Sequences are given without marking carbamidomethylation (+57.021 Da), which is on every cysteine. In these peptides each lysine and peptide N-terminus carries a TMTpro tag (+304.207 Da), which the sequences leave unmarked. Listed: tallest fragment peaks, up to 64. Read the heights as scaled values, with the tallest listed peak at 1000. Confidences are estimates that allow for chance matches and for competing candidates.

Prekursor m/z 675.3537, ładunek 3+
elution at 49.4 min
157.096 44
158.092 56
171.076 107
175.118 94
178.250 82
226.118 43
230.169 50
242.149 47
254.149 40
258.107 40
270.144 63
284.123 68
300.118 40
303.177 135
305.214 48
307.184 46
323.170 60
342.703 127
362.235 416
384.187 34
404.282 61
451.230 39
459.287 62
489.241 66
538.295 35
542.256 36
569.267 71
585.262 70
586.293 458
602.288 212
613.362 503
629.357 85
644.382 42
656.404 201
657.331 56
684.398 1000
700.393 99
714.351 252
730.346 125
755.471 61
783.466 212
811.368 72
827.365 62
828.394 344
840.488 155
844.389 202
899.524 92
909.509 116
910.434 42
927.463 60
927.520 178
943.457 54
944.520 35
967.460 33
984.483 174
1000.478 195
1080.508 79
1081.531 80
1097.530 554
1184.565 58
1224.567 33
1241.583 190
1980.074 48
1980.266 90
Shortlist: {"GPPGAVGSP[Oxidation]GVNGAPGEAGR": 0.75, "none of these": 0.25}
Neutral mass: 2023.039 Da
Explained peaks:
  684.398 b(5)
  1097.530 y(12)
  613.362 b(4)
  586.293 y(6)
  362.235 b(1)
  828.394 y(9)
  714.351 y(8)
  783.466 b(6)
  656.404 a(5)
  1241.583 y(14)
  927.520 b(8)
  984.483 y(11)
  840.488 b(7)
  303.177 y(3)
  909.509 b(8)-H2O
  171.076 P[Oxidation]G internal
  175.118 y(1)
  899.524 a(8)
  1080.508 y(12)-NH3
  811.368 y(9)-NH3
  569.267 y(6)-NH3
  284.123 PGE internal
  489.241 y(5)
  270.144 P[Oxidation]GV internal
  459.287 b(2)
  755.471 a(6)
  323.170 PPGA internal
  927.463 y(10)
  1184.565 y(13)
  158.092 y(1)-NH3
  657.331 y(7)
  305.214 whole tag
  157.096 VG internal
  226.118 PGA internal
  910.434 y(10)-NH3
  258.107 GSP[Oxidation] internal
  384.187 P[Oxidation]GVN internal
  967.460 y(11)-NH3
  1224.567 y(14)-NH3

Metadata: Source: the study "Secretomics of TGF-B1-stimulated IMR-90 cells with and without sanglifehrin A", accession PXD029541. The sample originates from Homo sapiens. The study asks whether the natural product sanglifehrin A, which targets the collagen chaperone cyclophilin B, reduces collagen secretion by activated myofibroblasts. The secreted proteins of TGF-beta1-stimulated IMR-90 lung fibroblasts, with and without sanglifehrin A, were profiled by TMT-labelled quantitative proteomics. Each run holds a fraction of one multiplexed pool. Recorded for this sample: strain: IMR-90; material: lung fibroblast culture supernatant (secretome); method: TMT multiplexed, Orbitrap Fusion Lumos; extract: tryptic peptides. Proteolytic enzyme: trypsin.